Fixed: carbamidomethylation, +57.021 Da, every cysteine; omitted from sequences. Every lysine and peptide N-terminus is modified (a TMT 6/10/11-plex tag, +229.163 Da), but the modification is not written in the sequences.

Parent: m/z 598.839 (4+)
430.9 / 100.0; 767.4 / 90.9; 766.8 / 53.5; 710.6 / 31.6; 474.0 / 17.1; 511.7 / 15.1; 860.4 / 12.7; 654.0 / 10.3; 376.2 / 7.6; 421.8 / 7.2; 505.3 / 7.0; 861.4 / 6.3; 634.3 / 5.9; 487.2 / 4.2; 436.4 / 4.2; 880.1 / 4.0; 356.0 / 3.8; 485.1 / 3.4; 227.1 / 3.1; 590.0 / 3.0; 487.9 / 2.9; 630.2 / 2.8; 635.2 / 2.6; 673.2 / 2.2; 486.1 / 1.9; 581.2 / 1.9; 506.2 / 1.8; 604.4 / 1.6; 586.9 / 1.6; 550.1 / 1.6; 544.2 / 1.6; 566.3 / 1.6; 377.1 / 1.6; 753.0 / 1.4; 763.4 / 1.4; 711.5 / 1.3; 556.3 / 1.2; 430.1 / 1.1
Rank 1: KDS(ph)IPQVLLPEEEK 99%
PTMs: phosphorylation on S3; Monoisotopic mass: 2391.3271 Da; Share of listed intensity explained: 67%; Organism: Homo sapiens; Stretches of unproven order: K1-V7, P10-E11
Identified fragments: 430.9 (y5^2), 767.4 (b9^2), 710.6 (b8^2), 860.4 (y5), 654.0 (b7^2), 376.2 (y1), 505.3 (y2), 861.4 (y5 13C), 634.3 (y3), 880.1 (b11^2), 635.2 (y3 13C), 506.2 (y2 13C), 377.1 (y1 13C)

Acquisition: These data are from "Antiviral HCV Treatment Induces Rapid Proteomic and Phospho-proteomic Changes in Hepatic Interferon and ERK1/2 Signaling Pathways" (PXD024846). Source organism: Homo sapiens. The sample: material: liver biopsy; clinical group: chronic hepatitis C virus infection; treatment: before and after direct-acting antiviral therapy mixed in TMT plex. Measured on Orbitrap Fusion. Fragment m/z values are accurate only to about 0.5.